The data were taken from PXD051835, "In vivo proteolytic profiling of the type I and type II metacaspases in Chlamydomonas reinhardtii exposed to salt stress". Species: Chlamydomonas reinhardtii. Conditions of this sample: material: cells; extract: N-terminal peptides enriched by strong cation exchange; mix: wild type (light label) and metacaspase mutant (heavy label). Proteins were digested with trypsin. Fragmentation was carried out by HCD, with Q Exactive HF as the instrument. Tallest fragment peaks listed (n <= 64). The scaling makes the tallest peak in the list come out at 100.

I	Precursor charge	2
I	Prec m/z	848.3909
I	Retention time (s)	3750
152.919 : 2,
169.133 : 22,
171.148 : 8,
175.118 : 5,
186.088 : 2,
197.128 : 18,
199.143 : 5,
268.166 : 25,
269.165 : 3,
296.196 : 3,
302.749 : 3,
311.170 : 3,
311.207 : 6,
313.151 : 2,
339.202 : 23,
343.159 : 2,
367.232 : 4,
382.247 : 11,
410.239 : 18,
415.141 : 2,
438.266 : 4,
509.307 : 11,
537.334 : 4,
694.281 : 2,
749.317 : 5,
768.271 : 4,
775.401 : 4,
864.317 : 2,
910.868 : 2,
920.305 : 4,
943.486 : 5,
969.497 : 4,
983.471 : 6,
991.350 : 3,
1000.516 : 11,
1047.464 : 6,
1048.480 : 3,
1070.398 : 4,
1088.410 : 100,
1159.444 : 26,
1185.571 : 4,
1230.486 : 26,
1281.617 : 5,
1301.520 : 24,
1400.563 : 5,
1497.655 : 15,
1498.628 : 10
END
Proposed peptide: VVPVAAAPAGSSSGSDAGSS, carrying a sodium ion in place of a proton (+21.982 Da) at an undetermined site
Reliability: tentative
Observed mass: 1694.767 Da
Fragment assignments: y11 920.305, y12 991.350, y13 1088.410, y14 1159.444, y15 1230.486, y16 1301.520, y17 1400.563, y18 1497.655, b2 199.143, b3 296.196, b6 537.334, y13-H2O 1070.398, a2 171.148, int. VP-CO 169.133, int. VP 197.128, int. PVA 268.166, int. AAAP 311.170, int. PAGS 313.151, int. PVAA 339.202, int. VPVA 367.232, int. PVAAA 410.239